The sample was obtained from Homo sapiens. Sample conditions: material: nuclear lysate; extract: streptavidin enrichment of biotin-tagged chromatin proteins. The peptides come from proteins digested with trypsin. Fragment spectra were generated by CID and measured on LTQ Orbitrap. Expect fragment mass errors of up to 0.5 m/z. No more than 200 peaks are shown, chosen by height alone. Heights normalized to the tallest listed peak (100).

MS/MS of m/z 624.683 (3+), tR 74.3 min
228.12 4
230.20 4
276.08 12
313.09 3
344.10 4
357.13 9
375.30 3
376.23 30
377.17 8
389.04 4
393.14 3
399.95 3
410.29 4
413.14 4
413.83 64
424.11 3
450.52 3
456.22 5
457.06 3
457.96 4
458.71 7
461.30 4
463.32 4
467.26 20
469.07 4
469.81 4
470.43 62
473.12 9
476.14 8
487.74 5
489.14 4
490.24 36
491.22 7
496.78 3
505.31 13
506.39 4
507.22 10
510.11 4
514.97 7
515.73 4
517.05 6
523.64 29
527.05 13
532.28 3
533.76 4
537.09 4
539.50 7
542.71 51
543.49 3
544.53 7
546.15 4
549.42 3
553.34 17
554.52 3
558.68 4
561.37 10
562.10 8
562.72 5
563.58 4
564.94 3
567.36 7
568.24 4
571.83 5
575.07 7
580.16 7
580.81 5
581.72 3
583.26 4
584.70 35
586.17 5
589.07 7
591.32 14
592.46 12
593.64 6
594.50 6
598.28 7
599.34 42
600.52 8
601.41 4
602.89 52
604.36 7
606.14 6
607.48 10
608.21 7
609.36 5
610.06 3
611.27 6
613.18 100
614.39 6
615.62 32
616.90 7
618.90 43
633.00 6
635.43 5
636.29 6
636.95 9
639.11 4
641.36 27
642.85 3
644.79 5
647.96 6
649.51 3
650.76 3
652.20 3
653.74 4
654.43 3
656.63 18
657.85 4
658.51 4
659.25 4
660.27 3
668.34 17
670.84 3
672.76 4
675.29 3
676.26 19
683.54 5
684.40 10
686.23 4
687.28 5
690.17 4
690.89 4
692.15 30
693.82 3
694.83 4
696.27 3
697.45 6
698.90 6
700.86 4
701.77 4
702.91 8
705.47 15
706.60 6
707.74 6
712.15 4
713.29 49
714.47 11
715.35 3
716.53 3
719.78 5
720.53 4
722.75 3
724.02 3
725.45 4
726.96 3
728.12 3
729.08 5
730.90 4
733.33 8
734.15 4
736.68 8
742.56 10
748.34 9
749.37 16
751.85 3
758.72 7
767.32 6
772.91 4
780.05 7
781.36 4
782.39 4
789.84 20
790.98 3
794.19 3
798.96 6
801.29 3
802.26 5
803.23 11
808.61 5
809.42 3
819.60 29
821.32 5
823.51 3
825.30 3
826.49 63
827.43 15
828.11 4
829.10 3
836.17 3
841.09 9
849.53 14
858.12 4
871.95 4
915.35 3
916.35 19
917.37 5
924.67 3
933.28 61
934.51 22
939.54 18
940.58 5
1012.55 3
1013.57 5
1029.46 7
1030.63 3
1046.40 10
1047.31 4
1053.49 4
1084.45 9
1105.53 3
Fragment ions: y2 276.08, b5++ 413.83, y8++ 467.26, b6++ 470.43, y9++ 523.64, b8++ 584.70, y5 591.32, p-H2O+++ 618.90, b9++ 641.36, y6 705.47, y6 M+1 706.60, b4 713.29, b4 M+1 714.47, b11-H2O++ 733.33, b11++ 742.56, b12-H2O++ 789.84, b5 826.49, b5 M+1 827.43, b13++ 849.53, y8 933.28, b6 939.54, b6 M+1 940.58, y9 1046.40, y9 M+1 1047.31
Sequence: (tmt)-LLEQILNNNDSLTR
Confidence: 0.99
Mods: a TMT 6/10/11-plex tag on the N-terminus
Monoisotopic mass: 1871.0315 Da
Matched intensity: 32%
Bonds covered: 8 of 13
From protein: Protein TALPID3 (KIAA0586, Q9BVV6)
Residues: 366-379
Protein's organism: Homo sapiens
Precursor neutral mass: 1871.027 Da
Order not fixed by the main ion series: L1-Q4, D10-S11